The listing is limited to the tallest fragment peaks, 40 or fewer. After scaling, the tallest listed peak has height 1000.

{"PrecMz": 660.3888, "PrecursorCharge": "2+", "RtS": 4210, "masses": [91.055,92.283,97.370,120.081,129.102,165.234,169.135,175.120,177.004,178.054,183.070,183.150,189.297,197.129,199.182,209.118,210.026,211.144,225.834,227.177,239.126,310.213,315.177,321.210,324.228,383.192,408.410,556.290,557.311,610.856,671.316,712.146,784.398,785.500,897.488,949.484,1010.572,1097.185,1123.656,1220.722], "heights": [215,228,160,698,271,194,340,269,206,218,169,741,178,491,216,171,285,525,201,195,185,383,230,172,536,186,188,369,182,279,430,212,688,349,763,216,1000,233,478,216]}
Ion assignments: 1010.572 y8+ | 897.488 y7+ | 183.150 PL-CO internal | 120.081 imm. F | 784.398 y6+ | 324.228 PLL internal | 211.144 PL internal | 197.129 b2+ | 1123.656 y9+ | 671.316 y5+ | 310.213 b3+ | 556.290 y4+ | 169.135 a2+ | 610.856 y10++ | 175.120 y1+ | 199.182 LL-CO internal | 1220.722 y10+ | 227.177 LL internal
Top candidate: VPLLLLDFAYR 99%
PTMs: none; Molecular formula: C65H102N14O15; Precursor mass error: -1.4 ppm; Bond coverage: 8 of 10; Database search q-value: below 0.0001; Source protein: Transcription initiation factor TFIID subunit 9 (FUG_LOCUS258043, A0A2H3HSI6); Species: Gibberella zeae; Observed mass: 1318.763 Da

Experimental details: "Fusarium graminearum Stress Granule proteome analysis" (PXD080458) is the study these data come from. Sample from Fusarium graminearum. The sample: extract: stress granule-enriched fraction. The sample was digested using trypsin. Run on Q Exactive.